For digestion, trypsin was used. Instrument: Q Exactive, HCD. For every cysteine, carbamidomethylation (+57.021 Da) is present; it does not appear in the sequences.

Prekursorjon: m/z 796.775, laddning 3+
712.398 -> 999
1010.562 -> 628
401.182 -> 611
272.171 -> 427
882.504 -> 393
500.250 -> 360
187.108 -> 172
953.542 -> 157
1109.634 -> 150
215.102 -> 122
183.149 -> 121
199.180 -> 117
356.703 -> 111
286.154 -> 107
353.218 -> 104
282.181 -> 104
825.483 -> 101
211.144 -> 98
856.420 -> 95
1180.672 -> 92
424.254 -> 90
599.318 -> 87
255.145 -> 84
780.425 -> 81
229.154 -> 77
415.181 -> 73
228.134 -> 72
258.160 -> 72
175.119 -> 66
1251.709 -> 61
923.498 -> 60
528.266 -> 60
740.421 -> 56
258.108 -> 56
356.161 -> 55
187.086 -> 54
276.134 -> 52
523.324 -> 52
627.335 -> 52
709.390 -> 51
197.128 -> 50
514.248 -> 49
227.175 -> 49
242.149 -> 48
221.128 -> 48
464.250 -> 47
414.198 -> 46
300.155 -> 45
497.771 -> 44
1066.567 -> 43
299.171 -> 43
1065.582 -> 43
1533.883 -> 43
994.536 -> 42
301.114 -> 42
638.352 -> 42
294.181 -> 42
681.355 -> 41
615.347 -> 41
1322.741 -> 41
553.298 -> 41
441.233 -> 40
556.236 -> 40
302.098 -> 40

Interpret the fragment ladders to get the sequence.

The precursor at m/z 796.775, charge 3+, has a neutral mass of 2387.303 Da.

y ladder as read from the C-terminus, with water plus a proton (19.018) as the base:
y1 175.119: +156.101 = R
y2 272.171: +97.052 = P
y 615.347: +343.176 = a gap (residues unknown)
y 712.398: +97.051 = P
y 825.483: +113.085 = L/I
y 882.504: +57.021 = G
y 953.542: +71.038 = A
y 1010.562: +57.020 = G
y 1109.634: +99.072 = V
y 1180.672: +71.038 = A
y 1251.709: +71.037 = A
y 1322.741: +71.032 = A
Remainder from the last y ion to MH+: 1065.57 = a gap (residues unknown)

b ions: N-terminus first, starting mass one proton (1.007):
b2 215.102: +214.095 = possibly D + V (order not shown)
b3 401.182: +186.080 = W
b4 500.250: +99.068 = V
b5 599.318: +99.068 = V
b7 856.420: +257.102 = possibly A + W, or C(+57.02) + P, or E + Q (order not shown)

Across the two ladders, b 856.420 to the complement of y 1322.741: 210.16 = possibly L/I + P (order not shown)

Combined: <gap 214.095>WVV<gap 257.102><gap 210.16>AAAVGAGLP<gap 343.176>PR. These steps give only the mass of each gap. L = Leu or Ile.

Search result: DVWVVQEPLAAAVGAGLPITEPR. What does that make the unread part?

214.095: DV, 214.095 by calculation
257.102: QE, 257.101 by calculation
210.16: PL, 210.137 by calculation
343.176: ITE, 343.174 by calculation
The peptide's calculated mass is 2387.285 Da.

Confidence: fairly high
Ion assignments: y6 = 712.40 | y10 = 1010.56 | b3 = 401.18 | y2 = 272.17 | y8 = 882.50 | b4 = 500.25 | a2 = 187.11 | y9 = 953.54 | y11 = 1109.63 | b2 = 215.10 | internal PL-CO = 183.15 | y6²⁺ = 356.70 | internal VW = 286.15 | internal PLAA = 353.22 | internal PLA = 282.18 | y7 = 825.48 | internal PL = 211.14 | b7 = 856.42 | y12 = 1180.67 | internal PLAAA = 424.25 | b5 = 599.32 | y2-NH3 = 255.15 | internal VQ = 228.13 | internal VW-CO = 258.16 | y1 = 175.12 | y13 = 1251.71 | internal QE = 258.11 | internal PLAAAV = 523.32 | internal AAV = 242.15 | y5-H2O²⁺ = 299.17 | y5 = 615.35 | y14 = 1322.74 | internal PITE = 441.23